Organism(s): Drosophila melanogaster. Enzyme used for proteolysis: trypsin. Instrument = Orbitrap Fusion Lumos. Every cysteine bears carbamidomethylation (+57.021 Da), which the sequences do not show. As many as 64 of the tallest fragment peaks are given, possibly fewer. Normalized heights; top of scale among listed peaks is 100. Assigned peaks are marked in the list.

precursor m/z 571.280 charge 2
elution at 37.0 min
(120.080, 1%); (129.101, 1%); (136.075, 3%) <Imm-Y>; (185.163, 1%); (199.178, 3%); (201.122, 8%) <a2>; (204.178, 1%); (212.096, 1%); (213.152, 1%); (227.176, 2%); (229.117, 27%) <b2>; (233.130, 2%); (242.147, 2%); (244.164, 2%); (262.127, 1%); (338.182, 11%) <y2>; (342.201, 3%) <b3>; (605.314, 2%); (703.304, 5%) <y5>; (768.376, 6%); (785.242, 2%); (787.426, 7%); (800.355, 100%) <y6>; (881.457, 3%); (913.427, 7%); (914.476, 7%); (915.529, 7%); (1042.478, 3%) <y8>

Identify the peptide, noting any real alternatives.
#1 VEIPSYDYR (confident)

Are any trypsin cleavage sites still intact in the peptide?
It has none.

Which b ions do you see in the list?
b2 and b3.